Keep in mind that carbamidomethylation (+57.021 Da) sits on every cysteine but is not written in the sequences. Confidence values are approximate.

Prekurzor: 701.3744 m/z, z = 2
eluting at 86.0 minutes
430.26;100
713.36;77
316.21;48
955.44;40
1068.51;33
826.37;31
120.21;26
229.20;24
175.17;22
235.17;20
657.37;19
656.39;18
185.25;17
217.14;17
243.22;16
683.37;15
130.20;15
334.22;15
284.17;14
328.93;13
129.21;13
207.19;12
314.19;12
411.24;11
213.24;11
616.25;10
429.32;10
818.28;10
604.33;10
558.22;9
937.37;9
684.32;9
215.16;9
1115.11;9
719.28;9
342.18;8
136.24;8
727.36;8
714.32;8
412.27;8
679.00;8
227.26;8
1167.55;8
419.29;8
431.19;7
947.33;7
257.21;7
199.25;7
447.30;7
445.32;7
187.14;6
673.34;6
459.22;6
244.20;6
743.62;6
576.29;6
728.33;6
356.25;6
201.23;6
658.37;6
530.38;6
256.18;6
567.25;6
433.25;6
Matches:
* FSVIELPWPGEK: 99%
Calculated monoisotopic mass: 1400.7340 Da; Mass error: +0.2 ppm; Cleavages seen: 7 of 11; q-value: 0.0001; Measured neutral mass: 1400.734 Da; Order taken from the database: F1-S2, P9-K12
Ions assigned: 430.26 [y4], 616.25 [y5 +W], 713.36 [y6 +P], 826.37 [y7 +L], 955.44 [y8 +E], 1068.51 [y9 +I], 1167.55 [y10 +V], 235.17 [b2 +FS], 334.22 [b3 +V], 447.30 [b4 +I], 576.29 [b5 +E], 129.21 [y1-H2O], 217.14 [b2-H2O], 316.21 [b3-H2O], 429.32 [b4-H2O], 558.22 [b5-H2O], 207.19 [a2], 419.29 [a4], 431.19 [y4 M+1], 714.32 [y6 M+1]

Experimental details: Species: Salmonella phage SPN3US. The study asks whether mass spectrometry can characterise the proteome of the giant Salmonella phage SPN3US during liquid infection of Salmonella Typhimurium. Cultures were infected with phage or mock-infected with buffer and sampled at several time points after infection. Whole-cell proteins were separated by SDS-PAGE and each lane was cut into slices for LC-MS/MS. Experimental condition: material: cells; medium: M9CA medium with glucose. Enzyme used for proteolysis: trypsin. The instrument used was Orbitrap Fusion Lumos. MS2 resolution: low (0.5 m/z tolerance).